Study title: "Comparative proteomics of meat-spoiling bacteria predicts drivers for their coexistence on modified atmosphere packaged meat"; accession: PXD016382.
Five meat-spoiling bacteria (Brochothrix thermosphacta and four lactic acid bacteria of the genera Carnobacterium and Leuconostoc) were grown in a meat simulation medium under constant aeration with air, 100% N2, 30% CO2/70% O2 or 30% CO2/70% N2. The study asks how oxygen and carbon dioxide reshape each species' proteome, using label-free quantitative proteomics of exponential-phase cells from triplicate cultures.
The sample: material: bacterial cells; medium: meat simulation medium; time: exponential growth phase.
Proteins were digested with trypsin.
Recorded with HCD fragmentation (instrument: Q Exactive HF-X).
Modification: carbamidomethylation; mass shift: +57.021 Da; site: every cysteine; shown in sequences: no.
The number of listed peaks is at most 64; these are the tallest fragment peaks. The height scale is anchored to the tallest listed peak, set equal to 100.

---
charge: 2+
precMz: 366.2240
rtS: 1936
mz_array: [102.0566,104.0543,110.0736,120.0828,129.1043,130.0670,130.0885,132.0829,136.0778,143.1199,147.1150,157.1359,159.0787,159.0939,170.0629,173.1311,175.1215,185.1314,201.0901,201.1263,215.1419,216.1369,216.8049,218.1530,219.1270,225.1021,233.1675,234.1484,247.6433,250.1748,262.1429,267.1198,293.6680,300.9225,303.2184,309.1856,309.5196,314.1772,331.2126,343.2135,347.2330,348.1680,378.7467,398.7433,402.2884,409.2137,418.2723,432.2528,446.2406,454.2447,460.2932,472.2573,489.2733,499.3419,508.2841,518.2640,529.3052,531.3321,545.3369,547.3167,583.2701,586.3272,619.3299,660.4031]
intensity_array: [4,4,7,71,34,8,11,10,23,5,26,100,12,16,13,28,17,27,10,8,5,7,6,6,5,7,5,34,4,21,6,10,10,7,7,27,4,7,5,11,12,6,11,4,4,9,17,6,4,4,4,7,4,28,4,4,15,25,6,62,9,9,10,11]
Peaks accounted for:
- imm. E, 102.0566
- y1-18, 129.1043
- y1-17, 130.0885
- y1, 147.1150
- a2, 157.1359
- b2, 185.1314
- y4-17^2, 201.1263
- y2-18, 216.1369
- y2, 234.1484
- b3, 314.1772
- y3, 347.2330
- y4, 418.2723
- y5-18, 529.3052
- y5, 547.3167
- y6, 660.4031
Plausible peptides:
1. ALEALSK, 99%
Modified residues: none
Molecular formula: C32H58N8O11
Calculated monoisotopic mass: 730.4225 Da
Precursor error: +14.9 ppm
Organism: Brochothrix thermosphacta
Neutral mass: 730.433 Da